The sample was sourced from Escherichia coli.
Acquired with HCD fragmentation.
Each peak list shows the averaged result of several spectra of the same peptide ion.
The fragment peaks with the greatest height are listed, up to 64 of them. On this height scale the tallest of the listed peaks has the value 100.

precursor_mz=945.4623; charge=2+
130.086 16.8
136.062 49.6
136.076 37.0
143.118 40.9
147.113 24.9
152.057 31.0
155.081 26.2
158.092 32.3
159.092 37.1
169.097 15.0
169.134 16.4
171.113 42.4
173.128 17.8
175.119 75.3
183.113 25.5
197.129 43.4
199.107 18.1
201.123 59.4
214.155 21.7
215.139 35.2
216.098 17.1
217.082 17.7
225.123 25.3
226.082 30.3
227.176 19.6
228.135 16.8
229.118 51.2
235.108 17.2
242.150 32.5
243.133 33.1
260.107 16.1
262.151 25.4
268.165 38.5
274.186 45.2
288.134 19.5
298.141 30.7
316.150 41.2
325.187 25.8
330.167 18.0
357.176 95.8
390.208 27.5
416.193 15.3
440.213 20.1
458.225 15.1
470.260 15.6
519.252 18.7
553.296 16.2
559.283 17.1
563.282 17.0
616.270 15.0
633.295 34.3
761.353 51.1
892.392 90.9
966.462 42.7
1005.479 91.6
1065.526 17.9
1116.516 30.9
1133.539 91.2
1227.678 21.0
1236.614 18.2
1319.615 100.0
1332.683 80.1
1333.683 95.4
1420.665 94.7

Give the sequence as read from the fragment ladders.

Precursor m/z 945.4623, charge 2+, neutral mass 1888.910 Da.

y series, read from the C-terminus, starting from water plus a proton (19.018):
y1 175.119: +156.101 = R
y2 262.151: +87.032 = S
y3 390.208: +128.057 = Q
y4 519.252: +129.044 = E
y5 633.295: +114.043 = N
y6 761.353: +128.058 = Q
y7 892.392: +131.039 = M
y8 1005.479: +113.087 = L/I
y9 1133.539: +128.060 = Q
y10 1319.615: +186.076 = W
y11 1420.665: +101.050 = T
From the last y ion to the whole peptide (MH+): 469.25 = an open gap

b-ion series, N-terminus onward, starting at 1.007 (a proton):
b2 229.118: +228.111 = a gap, perhaps D + L/I, or E + V, or M + P
b3 357.176: +128.058 = Q
b4 470.260: +113.084 = L/I

Result: [228.111 Da]QLTWQLMQNEQSR, incomplete where a mass is shown. L is written for L/I.

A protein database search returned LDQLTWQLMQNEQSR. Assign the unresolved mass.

The gap of 228.111 is LD, calculated 228.111.
Whole peptide: calculated 1888.910 Da, measured 1888.910.

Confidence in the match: 0.99
What each peak is:
1319.62	y10
357.18	b3
1420.67	y11
1005.48	y8
1133.54	y9
892.39	y7
175.12	y1
201.12	a2
229.12	b2
761.35	y6
197.13	internal-LT-H2O
159.09	immonium W
215.14	internal-LT
633.30	y5
242.15	internal-QL
158.09	y1-NH3
1116.52	y9-NH3
390.21	y3
262.15	y2
214.16	internal-QL-CO
288.13	internal-TW
519.25	y4
216.10	internal-QS
553.30	b5-H2O
260.11	internal-MQ
470.26	b4
416.19	internal-TWQ
458.23	internal-DQLT
616.27	y5-NH3